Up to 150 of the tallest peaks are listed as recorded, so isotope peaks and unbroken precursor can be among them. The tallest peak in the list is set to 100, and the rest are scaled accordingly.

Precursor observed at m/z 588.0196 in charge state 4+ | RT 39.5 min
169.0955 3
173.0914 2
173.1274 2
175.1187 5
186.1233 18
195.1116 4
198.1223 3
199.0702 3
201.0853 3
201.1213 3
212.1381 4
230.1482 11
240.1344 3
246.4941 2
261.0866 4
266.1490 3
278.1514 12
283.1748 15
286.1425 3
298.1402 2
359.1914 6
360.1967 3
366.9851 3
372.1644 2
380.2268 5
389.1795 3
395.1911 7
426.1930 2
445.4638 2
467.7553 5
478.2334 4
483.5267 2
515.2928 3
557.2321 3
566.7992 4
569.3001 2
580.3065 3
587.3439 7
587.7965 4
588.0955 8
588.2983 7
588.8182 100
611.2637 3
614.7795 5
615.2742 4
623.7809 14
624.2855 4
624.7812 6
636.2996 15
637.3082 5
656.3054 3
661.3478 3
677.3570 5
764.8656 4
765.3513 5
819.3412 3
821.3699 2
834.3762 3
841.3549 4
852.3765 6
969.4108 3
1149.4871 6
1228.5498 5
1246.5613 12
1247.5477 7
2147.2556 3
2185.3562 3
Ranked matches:
1. TKEWM[Oxidation]EPGKPPAESEGTAEMK, 0.99
Formula: C100H157N25O36S2; Error: -7.3 ppm; Taxon: Nitrospira moscoviensis; Precursor neutral mass: 2348.049 Da; Residues the ladder does not order: T1-K2, W4-E6, P7-K9, P11-E13, G16-T17, A18-E19, M20-K21
Ion assignments: [(169.0955, "internal PA"), (173.0914, "internal TA"), (186.1233, "internal GK"), (195.1116, "internal PP"), (201.0853, "internal AE"), (212.1381, "b2-H2O"), (230.1482, "b2"), (266.1490, "internal PPA"), (278.1514, "y2"), (283.1748, "internal PGK"), (298.1402, "internal PAE"), (359.1914, "b3"), (360.1967, "b3 M+1"), (380.2268, "internal PGKP"), (389.1795, "y3-H2O"), (395.1911, "internal PPAE"), (478.2334, "y4"), (611.2637, "internal PPAESE"), (614.7795, "y12-H2O^2"), (623.7809, "y12^2"), (624.2855, "y12^2 M+1"), (624.7812, "y12^2 M+2"), (636.2996, "y6"), (637.3082, "y6 M+1"), (764.8656, "y15^2"), (765.3513, "y7"), (834.3762, "y8-H2O"), (852.3765, "y8"), (1149.4871, "y11"), (1228.5498, "y12-H2O"), (1246.5613, "y12")]

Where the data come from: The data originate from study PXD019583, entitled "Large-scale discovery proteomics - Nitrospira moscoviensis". Species of origin: Nitrospira moscoviensis. The sample: run type: fraction series; strain: M-1; genome: NZ_CP011801.1; material: cells; medium: NOB mineral salts medium with nitrite; setting: membrane bioreactor, steady state; extract: soluble protein fraction, high pH reversed-phase fractionated; fraction: high pH fraction 3. The protein sample was treated with trypsin for digestion. Tandem mass spectra were obtained on Q Exactive.